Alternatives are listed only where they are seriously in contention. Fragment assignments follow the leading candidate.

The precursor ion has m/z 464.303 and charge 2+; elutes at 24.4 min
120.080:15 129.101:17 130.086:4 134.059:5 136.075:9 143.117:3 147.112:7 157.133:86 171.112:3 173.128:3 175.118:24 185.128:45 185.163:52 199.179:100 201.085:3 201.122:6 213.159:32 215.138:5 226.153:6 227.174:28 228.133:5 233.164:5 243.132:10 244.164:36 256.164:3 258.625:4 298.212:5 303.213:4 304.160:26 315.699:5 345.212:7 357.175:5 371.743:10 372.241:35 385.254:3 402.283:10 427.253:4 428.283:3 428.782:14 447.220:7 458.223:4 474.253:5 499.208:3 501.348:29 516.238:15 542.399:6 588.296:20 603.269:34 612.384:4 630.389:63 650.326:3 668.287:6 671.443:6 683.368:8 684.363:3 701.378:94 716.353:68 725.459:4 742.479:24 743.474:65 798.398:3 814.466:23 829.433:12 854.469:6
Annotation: 175.118 = y1 +R; 303.213 = y2 +K; 402.283 = y3 +V; 501.348 = y4 +V; 630.389 = y5 +E; 315.699 = y5++; 743.474 = y6 +I; 372.241 = y6++; 428.782 = y7++ +L; 185.128 = b2 +AL; 298.212 = b3 +I; 427.253 = b4 +E; 385.254 = y3-NH3; 612.384 = y5-H2O; 725.459 = y6-H2O; 157.133 = a2
ID: ALIEVVKR - 99%
Mods: none | Formula: C42H78N12O11 | Intensity explained: 34% | Bonds covered: 7 of 7 | Protein match: Transcription factor dcp-66 (dcp-66, G5ED89) | Protein positions: 713-720 | Measured neutral mass: 926.591 Da | Residues the ladder does not order: none

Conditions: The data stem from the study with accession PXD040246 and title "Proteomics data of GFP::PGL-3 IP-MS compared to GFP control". The sample is from Caenorhabditis elegans. Enzymatic digestion was performed using trypsin. MS instrument: Orbitrap Exploris 480 | fragmentation: HCD.